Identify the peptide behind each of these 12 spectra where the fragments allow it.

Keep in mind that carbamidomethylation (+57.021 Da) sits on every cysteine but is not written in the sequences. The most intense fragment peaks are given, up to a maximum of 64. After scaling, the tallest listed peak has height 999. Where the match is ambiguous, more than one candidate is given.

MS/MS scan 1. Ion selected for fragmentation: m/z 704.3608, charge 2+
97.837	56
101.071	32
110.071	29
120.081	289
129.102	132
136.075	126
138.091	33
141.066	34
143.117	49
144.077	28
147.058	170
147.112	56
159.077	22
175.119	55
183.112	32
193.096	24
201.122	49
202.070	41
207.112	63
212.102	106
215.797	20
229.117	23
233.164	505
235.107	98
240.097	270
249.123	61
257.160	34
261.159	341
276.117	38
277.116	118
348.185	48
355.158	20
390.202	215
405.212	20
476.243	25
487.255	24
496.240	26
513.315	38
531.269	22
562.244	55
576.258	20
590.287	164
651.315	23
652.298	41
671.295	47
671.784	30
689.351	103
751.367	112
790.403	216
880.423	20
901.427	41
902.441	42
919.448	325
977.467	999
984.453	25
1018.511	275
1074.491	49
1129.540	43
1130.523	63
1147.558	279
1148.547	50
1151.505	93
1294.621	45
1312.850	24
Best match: IFEVETVNQSNK
Assignment confidence: 99%
Theoretical neutral mass: 1406.7042 Da; Precursor mass error: +2.1 ppm; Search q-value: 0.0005
Peak identities: {"101.071": "imm. Q", "120.081": "imm. F", "129.102": "y1-H2O", "147.112": "y1", "183.112": "int(TV-H2O)", "201.122": "int(TV)", "229.117": "int(EV)", "233.164": "a2", "249.123": "int(FE-CO)", "261.159": "b2", "277.116": "int(FE)", "348.185": "y3", "390.202": "b3", "476.243": "y4", "590.287": "y5", "689.351": "y6", "790.403": "y7", "901.427": "y8-H2O", "919.448": "y8", "1018.511": "y9", "1129.540": "b10-H2O", "1130.523": "b10-NH3", "1147.558": "b10", "1294.621": "y11"}

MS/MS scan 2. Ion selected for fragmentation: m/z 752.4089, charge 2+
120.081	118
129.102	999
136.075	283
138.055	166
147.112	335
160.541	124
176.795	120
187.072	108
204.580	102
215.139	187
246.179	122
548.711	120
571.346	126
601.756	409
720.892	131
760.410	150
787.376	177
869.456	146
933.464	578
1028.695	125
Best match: KITIDPSGLM[Oxidation]ADVK
Assignment confidence: 60%
Peak identities: {"129.102": "y1-H2O", "147.112": "y1", "246.179": "y2", "571.346": "b5", "933.464": "y9"}

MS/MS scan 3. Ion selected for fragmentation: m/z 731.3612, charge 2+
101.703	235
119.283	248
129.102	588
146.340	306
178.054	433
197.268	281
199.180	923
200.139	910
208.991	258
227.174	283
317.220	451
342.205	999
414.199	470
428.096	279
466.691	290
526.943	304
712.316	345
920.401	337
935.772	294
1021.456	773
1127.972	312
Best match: IIDVTGDEPVEM[Oxidation]K
Assignment confidence: 90%
Theoretical neutral mass: 1460.7069 Da; Precursor mass error: +0.7 ppm; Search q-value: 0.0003
Peak identities: {"129.102": "y1-H2O", "199.180": "a2", "227.174": "b2", "342.205": "b3", "920.401": "y8", "1021.456": "y9"}

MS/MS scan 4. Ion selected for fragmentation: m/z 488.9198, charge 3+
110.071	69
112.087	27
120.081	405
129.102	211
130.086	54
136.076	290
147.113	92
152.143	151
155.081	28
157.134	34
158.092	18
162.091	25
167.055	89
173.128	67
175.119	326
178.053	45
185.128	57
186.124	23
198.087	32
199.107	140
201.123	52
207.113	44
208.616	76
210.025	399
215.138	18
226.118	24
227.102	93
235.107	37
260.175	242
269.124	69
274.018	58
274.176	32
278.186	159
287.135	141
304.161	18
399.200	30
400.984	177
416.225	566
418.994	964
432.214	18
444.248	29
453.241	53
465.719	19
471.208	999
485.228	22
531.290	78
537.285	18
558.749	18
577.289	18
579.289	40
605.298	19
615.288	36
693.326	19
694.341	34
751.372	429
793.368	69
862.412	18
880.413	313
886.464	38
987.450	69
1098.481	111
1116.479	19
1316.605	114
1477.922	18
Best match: IKSDITNNYPGSR
Assignment confidence: 90%
Theoretical neutral mass: 1463.7369 Da; Precursor mass error: +0.5 ppm; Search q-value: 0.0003
Peak identities: {"112.087": "imm. R-NH3", "136.076": "imm. Y", "158.092": "y1-NH3", "175.119": "y1", "208.616": "y4 2+", "399.200": "y4-NH3", "416.225": "y4", "444.248": "b4", "579.289": "y5", "693.326": "y6", "886.464": "b8"}

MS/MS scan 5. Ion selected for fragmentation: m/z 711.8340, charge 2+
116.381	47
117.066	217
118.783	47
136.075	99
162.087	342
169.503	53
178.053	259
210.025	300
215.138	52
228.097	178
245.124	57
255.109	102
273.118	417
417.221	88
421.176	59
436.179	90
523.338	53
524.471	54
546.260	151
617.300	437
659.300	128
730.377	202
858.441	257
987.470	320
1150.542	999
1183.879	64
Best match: NSALTSINCSNNK
Assignment confidence: 60%
Peak identities: {"245.124": "a3", "255.109": "b3-H2O", "273.118": "b3", "1150.542": "y10"}

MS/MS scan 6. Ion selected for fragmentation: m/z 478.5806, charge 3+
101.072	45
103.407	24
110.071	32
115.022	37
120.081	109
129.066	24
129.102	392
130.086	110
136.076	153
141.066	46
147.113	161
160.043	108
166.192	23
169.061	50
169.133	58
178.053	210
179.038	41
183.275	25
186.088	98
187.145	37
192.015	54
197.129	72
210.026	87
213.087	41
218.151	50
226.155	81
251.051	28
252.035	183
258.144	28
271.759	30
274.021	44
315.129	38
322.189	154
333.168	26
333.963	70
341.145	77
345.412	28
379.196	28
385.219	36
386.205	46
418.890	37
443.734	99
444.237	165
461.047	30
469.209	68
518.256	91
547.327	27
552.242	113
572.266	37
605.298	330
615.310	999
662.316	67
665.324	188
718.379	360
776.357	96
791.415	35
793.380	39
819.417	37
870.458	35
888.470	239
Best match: KPYSELTPDQQK
Assignment confidence: 99%
Theoretical neutral mass: 1432.7198 Da; Precursor mass error: +0.1 ppm; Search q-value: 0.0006
Peak identities: {"101.072": "imm. Q", "129.102": "y1-H2O", "130.086": "y1-NH3", "136.076": "imm. Y", "147.113": "y1", "226.155": "b2", "258.144": "y2-NH3", "341.145": "int(PDQ)", "385.219": "y3-H2O", "386.205": "y3-NH3", "518.256": "y4", "605.298": "b5", "615.310": "y5", "718.379": "b6", "819.417": "b7"}

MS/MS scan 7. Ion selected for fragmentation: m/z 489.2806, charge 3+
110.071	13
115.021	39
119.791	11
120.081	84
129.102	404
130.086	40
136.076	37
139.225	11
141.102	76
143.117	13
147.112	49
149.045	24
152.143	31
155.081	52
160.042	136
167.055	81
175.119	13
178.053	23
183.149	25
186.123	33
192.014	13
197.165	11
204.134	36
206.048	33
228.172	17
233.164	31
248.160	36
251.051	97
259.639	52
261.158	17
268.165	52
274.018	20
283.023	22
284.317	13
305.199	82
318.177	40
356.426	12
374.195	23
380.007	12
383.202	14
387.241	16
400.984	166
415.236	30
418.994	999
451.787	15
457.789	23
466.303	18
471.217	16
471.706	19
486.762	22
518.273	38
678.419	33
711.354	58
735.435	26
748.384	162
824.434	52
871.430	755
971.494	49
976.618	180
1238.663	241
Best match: KVPGLFIGQHAGGGK
Assignment confidence: 90%
Theoretical neutral mass: 1464.8201 Da; Precursor mass error: -0.1 ppm; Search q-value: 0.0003
Peak identities: {"110.071": "imm. H", "120.081": "imm. F", "129.102": "y1-H2O", "130.086": "y1-NH3", "147.112": "y1", "186.123": "y2-H2O", "204.134": "y2", "228.172": "b2", "261.158": "y3", "318.177": "y4", "711.354": "y8", "824.434": "y9", "971.494": "y10", "1238.663": "y13"}

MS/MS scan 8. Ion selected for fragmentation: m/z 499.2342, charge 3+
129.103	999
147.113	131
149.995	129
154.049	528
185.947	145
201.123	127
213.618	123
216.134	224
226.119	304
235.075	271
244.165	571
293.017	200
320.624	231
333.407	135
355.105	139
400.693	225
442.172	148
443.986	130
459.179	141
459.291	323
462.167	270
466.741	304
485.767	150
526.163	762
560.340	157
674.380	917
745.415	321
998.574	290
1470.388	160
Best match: SM[Oxidation]M[Oxidation]SGPQANTSKPK
Assignment confidence: 99%
Theoretical neutral mass: 1494.6807 Da; Precursor mass error: +0.1 ppm; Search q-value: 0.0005
Peak identities: {"129.103": "y1-H2O", "147.113": "y1", "216.134": "int(SK)", "226.119": "int(PQ)", "235.075": "b2", "244.165": "y2", "459.291": "y4", "462.167": "b5-CH4SO", "485.767": "y9 2+", "526.163": "b5", "560.340": "y5", "674.380": "y6", "745.415": "y7"}

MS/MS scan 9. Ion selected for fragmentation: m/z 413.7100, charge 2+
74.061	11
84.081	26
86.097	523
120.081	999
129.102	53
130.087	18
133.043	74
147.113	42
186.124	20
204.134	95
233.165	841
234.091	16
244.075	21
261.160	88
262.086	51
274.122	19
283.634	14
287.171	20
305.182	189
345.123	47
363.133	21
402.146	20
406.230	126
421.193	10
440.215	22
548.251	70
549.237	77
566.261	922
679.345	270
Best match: FICTTGK
Assignment confidence: 99%
Theoretical neutral mass: 825.4055 Da; Precursor mass error: -0.0 ppm; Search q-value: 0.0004
Peak identities: {"74.061": "imm. T", "84.081": "imm. K-NH3", "86.097": "imm. L/I", "120.081": "imm. F", "129.102": "y1-H2O", "130.087": "y1-NH3", "133.043": "imm. C(cam)", "147.113": "y1", "186.124": "y2-H2O", "204.134": "y2", "233.165": "a2", "234.091": "int(CT-CO)", "244.075": "int(CT-H2O)", "261.160": "b2", "262.086": "int(CT)", "274.122": "int(IC)", "283.634": "y5 2+", "287.171": "y3-H2O", "305.182": "y3", "345.123": "int(CTT-H2O)", "363.133": "int(CTT)", "406.230": "y4", "421.193": "b3", "548.251": "y5-H2O", "549.237": "y5-NH3", "566.261": "y5", "679.345": "y6"}

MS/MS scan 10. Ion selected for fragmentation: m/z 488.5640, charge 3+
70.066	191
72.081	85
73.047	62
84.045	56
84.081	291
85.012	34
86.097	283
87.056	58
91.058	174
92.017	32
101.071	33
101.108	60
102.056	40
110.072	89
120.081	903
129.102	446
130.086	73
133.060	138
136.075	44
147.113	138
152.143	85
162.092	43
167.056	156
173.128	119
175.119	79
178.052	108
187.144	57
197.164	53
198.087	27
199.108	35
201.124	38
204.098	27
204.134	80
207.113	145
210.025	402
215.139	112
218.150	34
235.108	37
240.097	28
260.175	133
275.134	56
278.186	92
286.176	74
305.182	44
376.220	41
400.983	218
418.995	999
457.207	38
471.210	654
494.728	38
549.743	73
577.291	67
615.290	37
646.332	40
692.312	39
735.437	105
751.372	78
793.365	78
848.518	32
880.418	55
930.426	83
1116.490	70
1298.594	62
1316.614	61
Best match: FSIEGHTDNTGSAK
Assignment confidence: 99%
Theoretical neutral mass: 1462.6688 Da; Precursor mass error: +0.9 ppm; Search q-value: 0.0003
Peak identities: {"84.045": "imm. E-H2O", "84.081": "imm. K-NH3", "86.097": "imm. L/I", "87.056": "imm. N", "101.108": "imm. K", "102.056": "imm. E", "110.072": "imm. H", "120.081": "imm. F", "129.102": "y1-H2O", "130.086": "y1-NH3", "147.113": "y1", "201.124": "y2-NH3", "207.113": "a2", "218.150": "y2", "235.108": "b2", "305.182": "y3", "457.207": "y9-NH3 2+", "549.743": "y11-H2O 2+", "577.291": "y6", "615.290": "y12 2+", "692.312": "y7", "793.365": "y8", "930.426": "y9", "1116.490": "y11", "1298.594": "y13-H2O", "1316.614": "y13"}

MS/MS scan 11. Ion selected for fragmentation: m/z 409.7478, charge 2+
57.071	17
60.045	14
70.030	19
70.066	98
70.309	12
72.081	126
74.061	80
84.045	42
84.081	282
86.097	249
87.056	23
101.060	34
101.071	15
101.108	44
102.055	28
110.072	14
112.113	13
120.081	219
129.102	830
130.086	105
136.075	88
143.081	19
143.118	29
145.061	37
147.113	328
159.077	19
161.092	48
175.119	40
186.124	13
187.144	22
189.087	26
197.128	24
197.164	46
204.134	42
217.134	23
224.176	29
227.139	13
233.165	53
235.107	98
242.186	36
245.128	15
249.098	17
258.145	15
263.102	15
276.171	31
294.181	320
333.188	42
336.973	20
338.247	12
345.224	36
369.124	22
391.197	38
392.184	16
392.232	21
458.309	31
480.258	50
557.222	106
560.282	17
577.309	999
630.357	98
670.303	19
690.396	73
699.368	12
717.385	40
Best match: KLPFGTR
Assignment confidence: 99%
Theoretical neutral mass: 817.4810 Da; Precursor mass error: +0.0 ppm; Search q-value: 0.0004
Peak identities: {"70.066": "imm. P", "74.061": "imm. T", "84.081": "imm. K-NH3", "86.097": "imm. L/I", "101.108": "a1", "120.081": "imm. F", "175.119": "y1", "224.176": "b2-H2O", "242.186": "b2", "276.171": "y2", "333.188": "y3", "480.258": "y4", "560.282": "y5-NH3", "577.309": "y5", "690.396": "y6"}

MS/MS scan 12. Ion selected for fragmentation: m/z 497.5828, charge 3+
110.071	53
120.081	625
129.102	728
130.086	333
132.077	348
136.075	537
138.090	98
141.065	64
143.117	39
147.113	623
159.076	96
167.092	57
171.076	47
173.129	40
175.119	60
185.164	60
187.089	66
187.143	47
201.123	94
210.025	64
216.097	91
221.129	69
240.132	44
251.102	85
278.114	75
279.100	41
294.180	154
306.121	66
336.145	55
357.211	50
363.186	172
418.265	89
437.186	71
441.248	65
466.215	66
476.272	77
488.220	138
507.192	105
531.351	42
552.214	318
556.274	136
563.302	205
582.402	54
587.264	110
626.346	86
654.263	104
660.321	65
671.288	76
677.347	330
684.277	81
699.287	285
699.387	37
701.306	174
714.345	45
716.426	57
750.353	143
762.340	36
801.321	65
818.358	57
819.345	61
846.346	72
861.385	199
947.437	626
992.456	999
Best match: KLDDDNLNSLSEK
Assignment confidence: 99%
Theoretical neutral mass: 1489.7260 Da; Precursor mass error: +0.4 ppm; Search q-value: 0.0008
Peak identities: {"129.102": "y1-H2O", "130.086": "y1-NH3", "147.113": "y1", "357.211": "b3", "363.186": "y3", "476.272": "y4", "556.274": "b10-NH3 2+", "563.302": "y5", "587.264": "b5", "660.321": "y6-NH3", "677.347": "y6", "684.277": "b6-NH3", "701.306": "b6"}

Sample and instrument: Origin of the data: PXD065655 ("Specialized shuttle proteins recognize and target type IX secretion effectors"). Species of origin: Flavobacterium johnsoniae. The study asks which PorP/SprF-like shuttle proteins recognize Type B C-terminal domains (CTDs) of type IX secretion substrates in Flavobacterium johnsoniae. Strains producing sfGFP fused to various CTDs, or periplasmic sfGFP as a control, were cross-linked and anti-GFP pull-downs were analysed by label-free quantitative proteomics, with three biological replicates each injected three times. Protease: trypsin. The measurements were made on Q Exactive Plus. Where isotope peaks gave a fragment's charge, it was converted to its singly charged m/z.